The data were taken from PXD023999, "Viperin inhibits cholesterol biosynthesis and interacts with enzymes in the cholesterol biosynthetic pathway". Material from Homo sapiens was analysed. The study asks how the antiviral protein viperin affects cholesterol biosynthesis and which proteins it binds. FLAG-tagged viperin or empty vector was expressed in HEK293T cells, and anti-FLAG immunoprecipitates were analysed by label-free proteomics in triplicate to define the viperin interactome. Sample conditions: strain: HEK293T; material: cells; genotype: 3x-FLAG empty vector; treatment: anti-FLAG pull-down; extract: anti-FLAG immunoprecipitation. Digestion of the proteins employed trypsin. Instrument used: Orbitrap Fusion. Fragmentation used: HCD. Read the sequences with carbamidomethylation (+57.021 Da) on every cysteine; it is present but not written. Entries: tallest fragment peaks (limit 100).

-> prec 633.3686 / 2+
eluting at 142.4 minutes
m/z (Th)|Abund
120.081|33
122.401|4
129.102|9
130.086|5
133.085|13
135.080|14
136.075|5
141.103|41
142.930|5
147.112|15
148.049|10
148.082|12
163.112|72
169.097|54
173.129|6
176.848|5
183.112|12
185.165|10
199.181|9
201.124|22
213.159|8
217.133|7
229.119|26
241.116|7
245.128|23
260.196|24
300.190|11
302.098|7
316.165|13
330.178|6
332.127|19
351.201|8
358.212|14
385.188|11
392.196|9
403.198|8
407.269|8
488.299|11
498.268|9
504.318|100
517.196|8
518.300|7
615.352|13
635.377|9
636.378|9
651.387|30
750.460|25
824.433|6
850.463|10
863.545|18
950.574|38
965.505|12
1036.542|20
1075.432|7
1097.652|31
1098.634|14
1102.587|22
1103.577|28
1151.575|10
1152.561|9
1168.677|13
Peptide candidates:
* PAFSLVFPFLK, very strong, 99%
PTMs: none; Error: +0.5 ppm; Backbone bonds with an ion: 10 of 10; Protein's organism: Homo sapiens; Peptide ends: one end was not made by the enzyme
Ions assigned:
- y4, 504.318
- b2, 169.097
- a2, 141.103
- y8, 950.574
- F immonium, 120.081
- y9, 1097.652
- y5, 651.387
- y6, 750.460
- y2, 260.196
- FP internal, 245.128
- SL internal, 201.124
- y7, 863.545
- y1, 147.112
- PFL internal, 358.212
- b3, 316.165
- b6, 615.352
- y10, 1168.677
- SL-H2O internal, 183.112
- b4-H2O, 385.188
- SLV internal, 300.190
- LV-CO internal, 185.165
- FPF internal, 392.196
- y1-H2O, 129.102
- b5-H2O, 498.268
- b4, 403.198
- y3, 407.269
- LV internal, 213.159
- FP-CO internal, 217.133
- SL-CO internal, 173.129
- y1-NH3, 130.086